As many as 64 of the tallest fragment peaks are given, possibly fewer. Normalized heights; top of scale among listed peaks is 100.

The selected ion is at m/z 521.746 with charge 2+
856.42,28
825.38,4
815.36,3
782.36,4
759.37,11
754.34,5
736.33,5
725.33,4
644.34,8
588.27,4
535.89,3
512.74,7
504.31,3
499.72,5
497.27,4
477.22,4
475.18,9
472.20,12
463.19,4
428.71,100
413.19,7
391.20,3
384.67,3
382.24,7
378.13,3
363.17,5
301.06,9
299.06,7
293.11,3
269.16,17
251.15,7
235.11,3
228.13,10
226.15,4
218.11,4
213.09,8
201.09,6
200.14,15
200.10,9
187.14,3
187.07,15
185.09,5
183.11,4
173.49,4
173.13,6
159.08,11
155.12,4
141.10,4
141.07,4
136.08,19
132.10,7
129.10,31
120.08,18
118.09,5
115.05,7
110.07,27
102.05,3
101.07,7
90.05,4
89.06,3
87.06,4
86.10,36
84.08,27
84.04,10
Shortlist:
#1 NLYESFAQA, 99%
Theoretical neutral mass: 1041.4767 Da; Matched intensity: 28%; Bond coverage: 5 of 8; Neutral mass: 1041.477 Da; Order taken from the database: N1-L2, E4-F6
Peak labels:
m/z 90.05: y1
m/z 218.11: y2
m/z 815.36: y7
m/z 228.13: b2
m/z 391.20: b3
m/z 754.34: b6
m/z 825.38: b7
m/z 200.10: y2-H2O
m/z 201.09: y2-NH3
m/z 736.33: b6-H2O
m/z 87.06: a1
m/z 200.14: a2
m/z 512.74: prec-H2O++
m/z 84.04: immonium E-H2O
m/z 86.10: immonium L/I
m/z 101.07: immonium Q
m/z 102.05: immonium E
m/z 120.08: immonium F
m/z 136.08: immonium Y

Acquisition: Organism of origin: Homo sapiens. Conditions of this sample: run type: fraction series; strain: SK-N-MC expressing HLA-A*02:01; material: cells; health: Ewing sarcoma; treatment: interferon gamma; dose: 100 IU/mL; time: 24 h; extract: HLA class I peptides (bb7.2 immunoprecipitation); fraction: 10. The peptides were not produced by a protease digestion step. Fragmentation by HCD; spectra measured on Orbitrap Fusion.